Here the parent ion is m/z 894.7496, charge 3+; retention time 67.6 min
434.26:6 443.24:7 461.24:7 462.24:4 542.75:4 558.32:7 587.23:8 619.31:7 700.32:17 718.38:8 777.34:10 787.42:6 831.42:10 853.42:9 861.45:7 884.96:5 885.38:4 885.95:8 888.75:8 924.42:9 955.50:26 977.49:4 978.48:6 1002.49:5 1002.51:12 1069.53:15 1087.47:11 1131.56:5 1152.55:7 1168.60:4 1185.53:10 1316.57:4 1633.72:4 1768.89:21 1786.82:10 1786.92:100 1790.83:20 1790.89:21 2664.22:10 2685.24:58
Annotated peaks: 434.26 -> y4 | 542.75 -> b9-18(2+) | 831.42 -> y16-18(2+) | 888.75 -> precursor-18(3+) | 978.48 -> y9 | 1185.53 -> b10-18 | 1316.57 -> b11-18 | 1633.72 -> b14
Peptide: RNDDNTWTVTMADLAN(deam)GDKETSVK
Est. probability: 0.40
Other possibilities: none close

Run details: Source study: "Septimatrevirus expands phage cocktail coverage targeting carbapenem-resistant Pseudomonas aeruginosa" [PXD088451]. The peptides result from digestion with trypsin. Data acquired on timsTOF HT.